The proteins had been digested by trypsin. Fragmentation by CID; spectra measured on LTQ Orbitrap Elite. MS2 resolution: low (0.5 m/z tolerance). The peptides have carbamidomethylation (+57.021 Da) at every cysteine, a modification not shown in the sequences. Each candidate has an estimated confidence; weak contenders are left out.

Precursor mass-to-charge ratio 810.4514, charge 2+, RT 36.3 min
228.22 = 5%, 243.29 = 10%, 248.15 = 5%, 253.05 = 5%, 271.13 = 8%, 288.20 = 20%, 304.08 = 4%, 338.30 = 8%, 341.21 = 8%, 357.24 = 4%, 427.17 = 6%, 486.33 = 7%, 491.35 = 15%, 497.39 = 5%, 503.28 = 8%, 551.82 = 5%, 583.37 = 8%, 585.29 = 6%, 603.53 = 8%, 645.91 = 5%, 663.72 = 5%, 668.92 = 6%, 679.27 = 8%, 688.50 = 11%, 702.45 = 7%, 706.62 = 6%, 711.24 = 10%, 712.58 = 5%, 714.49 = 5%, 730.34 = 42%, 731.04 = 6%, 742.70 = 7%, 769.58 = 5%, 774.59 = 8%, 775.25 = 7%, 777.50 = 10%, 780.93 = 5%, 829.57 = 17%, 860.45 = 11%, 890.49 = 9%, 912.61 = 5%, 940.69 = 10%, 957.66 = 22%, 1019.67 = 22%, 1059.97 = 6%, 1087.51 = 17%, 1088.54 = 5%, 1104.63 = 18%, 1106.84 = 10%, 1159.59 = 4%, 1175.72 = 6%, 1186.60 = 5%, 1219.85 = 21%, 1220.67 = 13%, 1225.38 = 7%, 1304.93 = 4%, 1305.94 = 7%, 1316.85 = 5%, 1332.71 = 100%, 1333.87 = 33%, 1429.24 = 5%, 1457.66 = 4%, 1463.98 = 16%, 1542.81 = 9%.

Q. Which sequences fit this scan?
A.
- RMILSEVQFVEIR, 0.99

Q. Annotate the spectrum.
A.
271.13 → b(2)-NH3
288.20 → b(2) or y(2)
486.33 → a(4)
497.39 → b(4)-NH3
583.37 → b(5)-H2O
702.45 → a(6)
712.58 → b(6)-H2O
730.34 → b(6)
774.59 → y(6)-NH3
829.57 → b(7)
890.49 → y(7)
940.69 → b(8)-NH3
957.66 → b(8)
1019.67 → y(8)
1087.51 → b(9)-NH3
1104.63 → b(9)
1106.84 → y(9)
1175.72 → a(10)
1186.60 → b(10)-NH3
1219.85 → y(10)
1220.67 → y(10) isotope
1332.71 → y(11) or b(11)
1463.98 → y(12)

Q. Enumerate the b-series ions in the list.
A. b6, b7, b8 and b9.

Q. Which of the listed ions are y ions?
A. y7, y8, y9, y10 and y12.

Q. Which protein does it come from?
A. Protein transporter, outer bacterial membrane secretin (Secretin) family (MXAN_3106, Q1D7R4, Myxococcus xanthus), residues 226 to 238.

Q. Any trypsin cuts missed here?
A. Number missed: 1, directly after R1.